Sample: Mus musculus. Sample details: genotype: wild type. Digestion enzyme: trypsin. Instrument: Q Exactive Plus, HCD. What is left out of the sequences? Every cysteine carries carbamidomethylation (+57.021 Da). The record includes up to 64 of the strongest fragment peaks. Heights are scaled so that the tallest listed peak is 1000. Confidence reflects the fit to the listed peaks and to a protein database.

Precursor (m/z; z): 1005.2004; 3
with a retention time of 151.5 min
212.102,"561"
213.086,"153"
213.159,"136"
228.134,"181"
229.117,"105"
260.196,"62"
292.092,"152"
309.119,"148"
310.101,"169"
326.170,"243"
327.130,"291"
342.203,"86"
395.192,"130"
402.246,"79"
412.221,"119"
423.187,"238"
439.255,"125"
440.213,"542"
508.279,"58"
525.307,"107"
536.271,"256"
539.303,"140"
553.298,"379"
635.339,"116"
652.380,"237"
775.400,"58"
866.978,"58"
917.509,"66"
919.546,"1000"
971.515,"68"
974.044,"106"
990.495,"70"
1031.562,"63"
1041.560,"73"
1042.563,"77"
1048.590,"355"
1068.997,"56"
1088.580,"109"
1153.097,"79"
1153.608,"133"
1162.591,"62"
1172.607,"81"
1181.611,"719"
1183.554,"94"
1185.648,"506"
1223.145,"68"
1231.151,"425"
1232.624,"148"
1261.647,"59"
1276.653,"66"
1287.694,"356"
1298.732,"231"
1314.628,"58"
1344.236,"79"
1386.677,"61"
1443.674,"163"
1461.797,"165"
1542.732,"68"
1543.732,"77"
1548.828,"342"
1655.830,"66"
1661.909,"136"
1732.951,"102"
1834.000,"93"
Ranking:
1) NPDILVGENDLTALSYLHEPAVLHNLR (confidence 0.99)
Molecular formula: C134H213N37O42; Calculated mass: 3012.5669 Da; Precursor mass error: +4.1 ppm; Intensity explained: 82%; Bond coverage: 20 of 26; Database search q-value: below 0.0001; Neutral mass: 3012.579 Da; Residues whose order the peaks leave open: N1-P2, V6-G7, P20-V22, N25-R27
Identified fragments: {"y(3)": 402.246, "y(4)": 539.303, "y(8)": 919.546, "y(9)": 1048.590, "y(10)": 1185.648, "y(11)": 1298.732, "y(12)": 1461.797, "y(13)": 1548.828, "y(14)": 1661.909, "y(15)": 1732.951, "y(15)++": 866.978, "y(16)": 1834.000, "y(16)++": 917.509, "y(17)++": 974.044, "y(18)++": 1031.562, "y(19)++": 1088.580, "y(20)++": 1153.097, "y(22)++": 1231.151, "y(23)++": 1287.694, "y(24)++": 1344.236, "b(2)": 212.102, "b(3)": 327.130, "b(4)": 440.213, "b(5)": 553.298, "b(22)++": 1181.611, "b(3)-H2O": 309.119, "b(3)-NH3": 310.101, "b(4)-NH3": 423.187, "b(5)-NH3": 536.271, "b(6)-NH3": 635.339, "b(22)-H2O++": 1172.607, "a(4)": 412.221, "a(5)": 525.307, "int. PD": 213.086, "int. LV": 213.159, "int. NL": 228.134, "int. DI": 229.117, "int. PDI": 326.170, "int. DIL": 342.203, "int. PDIL": 439.255, "y(20)++ M+1": 1153.608}